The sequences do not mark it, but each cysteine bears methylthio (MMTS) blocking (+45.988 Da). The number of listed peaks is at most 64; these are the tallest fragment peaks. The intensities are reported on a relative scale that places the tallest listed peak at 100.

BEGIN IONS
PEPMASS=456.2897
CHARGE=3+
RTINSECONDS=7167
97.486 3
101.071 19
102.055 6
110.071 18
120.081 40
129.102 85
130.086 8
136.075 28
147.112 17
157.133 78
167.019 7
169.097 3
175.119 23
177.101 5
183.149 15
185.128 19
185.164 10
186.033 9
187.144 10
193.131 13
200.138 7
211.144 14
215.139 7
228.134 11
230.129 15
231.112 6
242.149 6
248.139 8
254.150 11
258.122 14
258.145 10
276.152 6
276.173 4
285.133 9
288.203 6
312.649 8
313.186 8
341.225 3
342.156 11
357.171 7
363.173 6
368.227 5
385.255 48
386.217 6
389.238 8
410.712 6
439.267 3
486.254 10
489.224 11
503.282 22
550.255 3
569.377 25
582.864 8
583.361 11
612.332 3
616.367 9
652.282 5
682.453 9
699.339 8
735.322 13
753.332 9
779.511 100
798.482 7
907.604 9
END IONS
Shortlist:
- ALQFKPLIAPIR (0.99)
Calculated mass: 1365.8496 Da
Error: -1.7 ppm
Intensity explained: 49%
Bond coverage: 9 of 11
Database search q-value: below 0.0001
Order not shown by the fragments: A1-L2, I8-A9
Peak labels:
m/z 175.12: y1+
m/z 288.20: y2+
m/z 385.26: y3+
m/z 193.13: y3++
m/z 569.38: y5+
m/z 682.45: y6+
m/z 779.51: y7+
m/z 907.60: y8+
m/z 185.13: b2+
m/z 313.19: b3+
m/z 798.48: b7+
m/z 368.23: y3-NH3+
m/z 439.27: y4-NH3+
m/z 583.36: y10-NH3++
m/z 157.13: a2+
m/z 169.10: int(AP)
m/z 183.15: int(PL-CO)
m/z 211.14: int(PL)
m/z 242.15: int(LQ)
m/z 101.07: Q immonium
m/z 120.08: F immonium
Apparently also in the isolation window: GFHFYTLNLEK/3 at m/z 456.90, with y1+ 147.11, b3+ 342.16, y3+ 389.24, b4+ 489.22, y4+ 503.28, y5+ 616.37, b5+ 652.28, b6+ 753.33

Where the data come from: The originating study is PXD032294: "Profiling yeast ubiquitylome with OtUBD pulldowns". Sample source (organism): Saccharomyces cerevisiae. Experimental condition: material: whole cell lysate, affinity pulldown eluate; medium: YPD; time: mid-exponential phase. The protease used was trypsin. The instrument in this experiment was Q Exactive.